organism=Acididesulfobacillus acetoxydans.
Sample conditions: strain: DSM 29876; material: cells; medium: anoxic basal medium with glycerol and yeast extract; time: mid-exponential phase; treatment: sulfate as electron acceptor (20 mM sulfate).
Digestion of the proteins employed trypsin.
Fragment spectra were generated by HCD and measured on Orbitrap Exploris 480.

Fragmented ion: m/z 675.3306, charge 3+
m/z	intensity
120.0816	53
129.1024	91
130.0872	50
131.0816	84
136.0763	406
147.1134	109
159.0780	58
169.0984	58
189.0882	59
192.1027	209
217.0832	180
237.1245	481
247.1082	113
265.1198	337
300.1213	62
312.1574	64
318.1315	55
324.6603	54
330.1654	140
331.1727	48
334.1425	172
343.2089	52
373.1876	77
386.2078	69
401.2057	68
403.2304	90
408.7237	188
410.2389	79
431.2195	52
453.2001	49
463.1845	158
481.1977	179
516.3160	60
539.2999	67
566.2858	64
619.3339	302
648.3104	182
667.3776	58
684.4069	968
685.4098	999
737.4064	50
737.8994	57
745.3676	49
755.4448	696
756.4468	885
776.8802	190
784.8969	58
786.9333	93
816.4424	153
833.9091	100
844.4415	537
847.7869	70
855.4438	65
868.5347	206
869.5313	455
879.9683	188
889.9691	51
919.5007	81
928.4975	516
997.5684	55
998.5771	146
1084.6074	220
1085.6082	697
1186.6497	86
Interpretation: GTAQNPDIYFQGREASNR (low)
Precursor neutral mass: 2022.970 Da
Interpreted peaks:
m/z 120.08: immonium F
m/z 131.08: a2
m/z 136.08: immonium Y
m/z 159.08: b2
m/z 776.88: y13++
m/z 833.91: y14++
Probable second peptide in the scan: YTSEIAPALQQK [z=2] - y1 147.11, b2 265.12, y3 403.23, y4 516.32, y6 684.41, y7 755.44, y9 997.57